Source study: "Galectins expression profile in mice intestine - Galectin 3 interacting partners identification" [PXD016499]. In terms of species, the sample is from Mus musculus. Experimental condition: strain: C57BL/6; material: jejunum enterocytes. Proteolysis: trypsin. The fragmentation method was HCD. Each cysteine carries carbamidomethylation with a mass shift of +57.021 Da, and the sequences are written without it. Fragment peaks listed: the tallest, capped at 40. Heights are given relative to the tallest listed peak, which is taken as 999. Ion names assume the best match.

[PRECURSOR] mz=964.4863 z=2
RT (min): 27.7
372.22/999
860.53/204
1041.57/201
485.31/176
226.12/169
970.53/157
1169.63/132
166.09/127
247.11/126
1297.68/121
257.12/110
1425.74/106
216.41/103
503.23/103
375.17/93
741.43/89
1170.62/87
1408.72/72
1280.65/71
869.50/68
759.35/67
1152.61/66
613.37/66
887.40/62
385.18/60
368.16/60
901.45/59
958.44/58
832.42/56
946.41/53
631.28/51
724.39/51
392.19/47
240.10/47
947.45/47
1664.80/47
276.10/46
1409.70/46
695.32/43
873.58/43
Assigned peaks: y3 372.22, y4 485.31, y5 613.37, y6 741.43, y8 970.53, y9 1041.57, y10 1169.63, y11 1297.68, y12 1425.74, b2 247.11, b3 375.17, b4 503.23, b5 631.28, b6 759.35, b7 887.40, b8 958.44, y6-NH3 724.39, y11-NH3 1280.65, y12-NH3 1408.72, y14-H2O^2 832.42, int(PQ) 226.12, int(QQ) 257.12, int(M(ox)Q) 276.10, int(QQQ) 385.18
Assignment: VM(ox)QQQQQATQQQLPQK
Confidence: secure
Modified residues: oxidation on M2
Molecular formula: C79H134N26O28S
Calculated monoisotopic mass: 1926.9582 Da
Error: -0.1 ppm